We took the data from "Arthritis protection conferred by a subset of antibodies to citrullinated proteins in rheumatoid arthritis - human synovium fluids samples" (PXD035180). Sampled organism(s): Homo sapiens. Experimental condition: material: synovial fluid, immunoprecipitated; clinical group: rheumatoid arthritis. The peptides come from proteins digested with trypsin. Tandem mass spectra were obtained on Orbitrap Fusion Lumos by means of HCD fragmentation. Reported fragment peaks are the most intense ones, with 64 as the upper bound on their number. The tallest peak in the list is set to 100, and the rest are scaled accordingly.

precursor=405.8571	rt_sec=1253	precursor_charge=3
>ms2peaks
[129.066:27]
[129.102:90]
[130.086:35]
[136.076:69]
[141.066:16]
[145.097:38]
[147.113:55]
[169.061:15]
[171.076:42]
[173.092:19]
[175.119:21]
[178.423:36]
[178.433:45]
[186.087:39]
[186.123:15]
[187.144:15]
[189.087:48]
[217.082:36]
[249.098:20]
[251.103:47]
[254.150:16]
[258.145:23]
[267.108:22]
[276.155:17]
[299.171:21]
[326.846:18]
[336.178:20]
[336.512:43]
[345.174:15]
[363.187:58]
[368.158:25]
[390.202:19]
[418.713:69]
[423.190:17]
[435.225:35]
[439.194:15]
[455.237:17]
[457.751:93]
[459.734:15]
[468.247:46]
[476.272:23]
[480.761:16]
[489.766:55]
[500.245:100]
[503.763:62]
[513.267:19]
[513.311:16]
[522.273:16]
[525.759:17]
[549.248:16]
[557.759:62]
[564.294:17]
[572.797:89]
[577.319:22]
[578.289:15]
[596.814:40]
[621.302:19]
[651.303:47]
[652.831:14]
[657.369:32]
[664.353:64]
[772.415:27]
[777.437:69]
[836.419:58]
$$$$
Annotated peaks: 129.102: y1-H2O; 130.086: y1-NH3; 136.076: imm(Y); 147.113: y1; 189.087: a2; 217.082: b2; 258.145: y2-H2O; 276.155: y2; 390.202: y6++; 418.713: y7++; 423.190: y3; 468.247: y8-CH4SO++; 500.245: y8++; 525.759: y9-CH4SO++; 549.248: y9-NH3++; 557.759: y9++; 651.303: y5; 772.415: y7-CH4SO; 836.419: y7
Peptide matches: {"TDYGKDLM(ox)EK": "99%"}
Chemical formula: C51H82N12O20S | Theoretical neutral mass: 1214.5489 Da | Mass error: +0.5 ppm | Explained intensity: 38% | Bonds covered: 8 of 9 | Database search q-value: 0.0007 | Source protein: Apolipoprotein A-II (APOA2, P02652) | Location: 42-51 | Observed mass: 1214.549 Da | Cleavage: one end was not made by the enzyme | Residues the ladder does not order: D6-L7